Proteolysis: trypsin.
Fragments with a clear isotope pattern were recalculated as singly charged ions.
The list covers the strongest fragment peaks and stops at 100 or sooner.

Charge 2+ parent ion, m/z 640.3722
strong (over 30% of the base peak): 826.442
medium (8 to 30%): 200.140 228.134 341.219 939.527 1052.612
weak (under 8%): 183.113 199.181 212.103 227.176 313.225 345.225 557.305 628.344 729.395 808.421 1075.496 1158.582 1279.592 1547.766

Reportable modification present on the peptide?
The answer is no.

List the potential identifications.
NILLPTAPDIGR - firm

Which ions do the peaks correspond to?
199.181 [IL-CO internal]; 200.140 [a2]; 227.176 [IL internal]; 228.134 [b2]; 313.225 [a3]; 341.219 [b3]; 345.225 [y3]; 557.305 [y5]; 628.344 [y6]; 729.395 [y7]; 826.442 [y8]; 939.527 [y9]; 1052.612 [y10]

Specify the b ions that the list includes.
b2 and b3.